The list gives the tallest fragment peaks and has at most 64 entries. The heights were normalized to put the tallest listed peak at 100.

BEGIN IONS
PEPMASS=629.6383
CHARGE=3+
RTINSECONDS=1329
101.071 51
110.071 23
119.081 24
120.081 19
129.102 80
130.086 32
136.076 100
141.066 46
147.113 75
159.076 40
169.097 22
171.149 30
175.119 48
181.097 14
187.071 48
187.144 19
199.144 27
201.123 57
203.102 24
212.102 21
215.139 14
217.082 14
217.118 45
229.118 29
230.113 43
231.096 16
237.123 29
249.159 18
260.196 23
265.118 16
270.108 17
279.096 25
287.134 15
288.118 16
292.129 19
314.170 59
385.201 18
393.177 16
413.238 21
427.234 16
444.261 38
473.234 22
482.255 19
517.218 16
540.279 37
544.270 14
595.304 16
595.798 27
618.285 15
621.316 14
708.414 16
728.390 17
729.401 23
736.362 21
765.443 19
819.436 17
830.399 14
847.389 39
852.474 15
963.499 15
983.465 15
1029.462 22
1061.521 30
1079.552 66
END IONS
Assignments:
147.11  y1
260.20  y2
819.44  y6
1079.55  y8
540.28  y8++
736.36  y11++
187.07  b2
288.12  b3
129.10  y1-H2O
130.09  y1-NH3
444.26  y3-H2O
595.30  y9-H2O++
595.80  y9-NH3++
270.11  b3-H2O
159.08  a2
393.18  QTY internal
618.29  PYNKD internal
101.07  imm Q
136.08  imm Y
Interpretation: ADTQTYQPYNKDW(ox)IK
Confidence: medium
Neutral mass: 1885.893 Da

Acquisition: Sample species: Homo sapiens. The sample: strain: HEK293T; material: cell lysate; extract: anti-FLAG immunoprecipitate, 3×FLAG peptide eluate; time: 48 h after transfection. The proteins underwent trypsin digestion. Tandem mass spectra were obtained on Q Exactive HF by means of HCD fragmentation.